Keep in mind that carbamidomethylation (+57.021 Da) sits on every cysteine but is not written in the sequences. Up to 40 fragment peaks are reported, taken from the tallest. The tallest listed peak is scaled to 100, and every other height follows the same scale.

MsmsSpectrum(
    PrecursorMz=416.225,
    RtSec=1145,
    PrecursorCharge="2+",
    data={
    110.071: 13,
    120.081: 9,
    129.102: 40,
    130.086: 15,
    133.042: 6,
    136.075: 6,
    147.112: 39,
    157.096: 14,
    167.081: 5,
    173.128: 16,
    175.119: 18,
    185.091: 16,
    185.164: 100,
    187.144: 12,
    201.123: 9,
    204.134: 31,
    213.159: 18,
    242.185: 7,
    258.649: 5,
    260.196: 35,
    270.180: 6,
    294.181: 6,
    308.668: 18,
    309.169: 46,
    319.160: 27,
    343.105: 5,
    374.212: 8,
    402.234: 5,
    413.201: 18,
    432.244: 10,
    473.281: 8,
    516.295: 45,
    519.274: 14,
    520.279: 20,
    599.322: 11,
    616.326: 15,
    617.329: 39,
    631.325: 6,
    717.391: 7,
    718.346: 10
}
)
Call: LSDPMIR (prob. 99%)
Modified residues: none; Elemental formula: C35H62N10O11S; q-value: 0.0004; Observed mass: 830.435 Da
Fragment matches:
ion	m/z
a2	173.13
y1	175.12
b2	201.12
y4++	258.65
b4	413.20
y4	516.30
y5	631.33
y6	718.35

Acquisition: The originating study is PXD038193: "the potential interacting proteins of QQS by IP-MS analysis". Organism(s): Arabidopsis thaliana. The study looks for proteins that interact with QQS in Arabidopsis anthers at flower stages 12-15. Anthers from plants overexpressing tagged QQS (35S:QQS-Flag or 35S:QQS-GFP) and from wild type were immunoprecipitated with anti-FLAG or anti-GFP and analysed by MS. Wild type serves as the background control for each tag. The sample: material: anthers; time: flower stage 12-15; genotype: wild type; extract: anti-FLAG immunoprecipitation. Peptides were generated by digestion with trypsin. The measurements used LTQ as the mass spectrometer and HCD for fragmentation.